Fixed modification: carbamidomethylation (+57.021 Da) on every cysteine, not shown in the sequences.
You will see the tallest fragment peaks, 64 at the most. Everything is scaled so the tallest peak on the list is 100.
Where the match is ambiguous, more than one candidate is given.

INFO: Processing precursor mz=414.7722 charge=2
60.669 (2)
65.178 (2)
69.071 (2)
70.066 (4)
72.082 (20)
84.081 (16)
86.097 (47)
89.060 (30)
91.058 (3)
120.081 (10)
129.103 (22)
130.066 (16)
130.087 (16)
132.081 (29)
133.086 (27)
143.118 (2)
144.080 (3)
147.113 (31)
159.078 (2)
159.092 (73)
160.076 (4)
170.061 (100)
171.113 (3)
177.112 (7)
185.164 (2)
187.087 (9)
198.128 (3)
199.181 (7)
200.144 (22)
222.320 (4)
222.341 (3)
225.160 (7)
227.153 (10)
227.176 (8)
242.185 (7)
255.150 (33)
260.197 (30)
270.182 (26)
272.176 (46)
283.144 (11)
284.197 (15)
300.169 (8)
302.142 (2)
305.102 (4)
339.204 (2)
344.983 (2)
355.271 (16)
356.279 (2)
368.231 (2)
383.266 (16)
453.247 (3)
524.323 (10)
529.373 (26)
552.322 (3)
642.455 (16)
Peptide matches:
#1 WLIGVIK (prob. 0.95)
Modified residues: none | Chemical formula: C42H69N9O8 | Matched intensity: 50% | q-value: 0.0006 | Protein's organism: Sordaria macrospora
Peak identities: 72.08 -> imm V; 84.08 -> imm K-NH3; 86.10 -> imm L/I; 129.10 -> y1-H2O; 130.09 -> y1-NH3; 147.11 -> y1; 159.09 -> imm W; 242.19 -> y2-H2O; 260.20 -> y2; 270.18 -> int. IGV; 272.18 -> a2; 284.20 -> int. LIG; 300.17 -> b2; 383.27 -> int. LIGV; 529.37 -> y5; 642.46 -> y6

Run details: The sample was obtained from Sordaria macrospora. Mycelium (liquid SWG, 4 days) or ascospores (solid SWG, 9-12 days) ground in liquid nitrogen, lysed; 12% SDS-PAGE lanes cut into 6 slices, in-gel digestion, C18 STAGE tips; nanoLC C18 on Q Exactive HF, data-dependent top-10 HCD. The protease here was trypsin. Recorded with HCD fragmentation (instrument: Q Exactive HF).